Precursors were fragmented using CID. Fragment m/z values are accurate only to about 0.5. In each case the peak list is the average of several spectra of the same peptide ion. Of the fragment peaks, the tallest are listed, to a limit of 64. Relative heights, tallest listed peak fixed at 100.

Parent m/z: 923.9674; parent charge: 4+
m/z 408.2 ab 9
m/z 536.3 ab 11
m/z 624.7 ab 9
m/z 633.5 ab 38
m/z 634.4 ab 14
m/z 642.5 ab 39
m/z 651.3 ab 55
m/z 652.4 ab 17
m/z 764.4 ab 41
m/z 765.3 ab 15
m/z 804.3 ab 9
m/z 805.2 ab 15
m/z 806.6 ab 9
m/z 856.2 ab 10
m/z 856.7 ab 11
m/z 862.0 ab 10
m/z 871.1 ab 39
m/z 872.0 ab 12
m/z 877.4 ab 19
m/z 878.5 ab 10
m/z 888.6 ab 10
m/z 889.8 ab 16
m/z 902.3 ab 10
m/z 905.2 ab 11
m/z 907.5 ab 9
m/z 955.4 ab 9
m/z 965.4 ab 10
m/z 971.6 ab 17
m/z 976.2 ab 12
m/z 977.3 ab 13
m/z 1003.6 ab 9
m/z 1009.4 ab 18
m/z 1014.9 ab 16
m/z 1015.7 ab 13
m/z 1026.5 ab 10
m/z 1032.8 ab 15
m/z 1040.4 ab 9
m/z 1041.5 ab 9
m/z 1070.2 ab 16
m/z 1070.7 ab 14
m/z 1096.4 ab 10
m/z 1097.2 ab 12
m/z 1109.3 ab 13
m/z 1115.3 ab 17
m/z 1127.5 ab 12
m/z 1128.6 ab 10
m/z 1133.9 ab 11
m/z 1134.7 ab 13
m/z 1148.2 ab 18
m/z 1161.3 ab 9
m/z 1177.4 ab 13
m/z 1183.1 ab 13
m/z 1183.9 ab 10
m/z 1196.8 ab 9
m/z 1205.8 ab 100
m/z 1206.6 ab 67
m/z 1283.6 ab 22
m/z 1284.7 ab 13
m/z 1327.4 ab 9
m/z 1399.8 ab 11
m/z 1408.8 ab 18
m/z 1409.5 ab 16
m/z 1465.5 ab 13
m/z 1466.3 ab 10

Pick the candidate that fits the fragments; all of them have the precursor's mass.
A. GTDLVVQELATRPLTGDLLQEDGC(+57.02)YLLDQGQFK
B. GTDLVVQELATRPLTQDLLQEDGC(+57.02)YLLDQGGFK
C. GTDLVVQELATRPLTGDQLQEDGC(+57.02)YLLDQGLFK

GTDLVVQELATRPLTQDLLQEDGC(+57.02)YLLDQGGFK, listed as B. The number of matched b and y ions is 11 for A, 24 for B and 10 for C.

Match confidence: 99%
Assigned peaks: 408.2 -> y4, 536.3 -> y5, 651.3 -> y6, 764.4 -> y7, 877.4 -> y8, 1040.4 -> y9, 1205.8 -> y21^2, 955.4 -> b9, 1026.5 -> b10, 1127.5 -> b11, 642.5 -> b12^2, 862.0 -> b16^2, 976.2 -> b18^2, 1032.8 -> b19^2, 1161.3 -> b21^2, 1327.4 -> b24^2, 1408.8 -> b25^2, 1465.5 -> b26^2, 1009.4 -> b10-NH3, 1399.8 -> b25-H2O^2, 1283.6 -> b12 or y22^2, 652.4 -> y6 M+1, 765.3 -> y7 M+1, 878.5 -> y8 M+1, 1128.6 -> b11 M+1